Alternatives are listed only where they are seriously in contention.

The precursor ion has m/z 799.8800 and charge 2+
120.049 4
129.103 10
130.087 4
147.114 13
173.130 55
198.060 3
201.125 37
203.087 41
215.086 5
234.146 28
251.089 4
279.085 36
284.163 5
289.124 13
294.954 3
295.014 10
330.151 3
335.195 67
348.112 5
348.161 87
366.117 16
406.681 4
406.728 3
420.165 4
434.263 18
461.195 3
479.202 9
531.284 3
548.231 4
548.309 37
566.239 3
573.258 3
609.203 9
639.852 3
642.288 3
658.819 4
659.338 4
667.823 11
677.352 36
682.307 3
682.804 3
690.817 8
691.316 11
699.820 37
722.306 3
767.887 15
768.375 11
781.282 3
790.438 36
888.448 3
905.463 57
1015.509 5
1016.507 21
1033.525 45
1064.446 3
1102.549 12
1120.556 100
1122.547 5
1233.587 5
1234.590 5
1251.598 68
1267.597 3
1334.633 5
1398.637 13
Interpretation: SIM[Oxidation]MSQDLENVTSK 99%
PTMs: oxidation on M3 | Chemical formula: C64H111N17O26S2 | Calculated monoisotopic mass: 1597.7328 Da | Intensity explained: 82% | Bonds covered: 12 of 13 | Protein match: Protein phosphatase Slingshot homolog 1 (SSH1, Q8WYL5) | Protein positions: 261-274 | Protein's organism: Homo sapiens | Stretches of unproven order: S1-I2
Assignments:
ion	m/z
y1	147.114
y2	234.146
y3	335.195
y4	434.263
y5	548.309
y6	677.352
y7	790.438
y8	905.463
y9	1033.525
y10	1120.556
y11	1251.598
y12	1398.637
y12^2	699.820
b2	201.125
b3	348.161
b4	479.202
b5	566.239
y1-18	129.103
y1-17	130.087
y5-17	531.284
y6-18	659.338
y9-18	1015.509
y10-18	1102.549
y11-18	1233.587
y12-64	1334.633
y12-64^2	667.823
y12-18^2	690.817
b3-64	284.163
b3-18	330.151
b4-18	461.195
a2	173.130
internal-M[Oxidation]M-28	251.089
internal-M[Oxidation]M	279.085
internal-M[Oxidation]MS	366.117
y12-18^2 iso1	691.316
y11-18 iso1	1234.590

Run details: Species: Homo sapiens. Enzymatic digestion was performed using trypsin. Precursor fragmentation: HCD.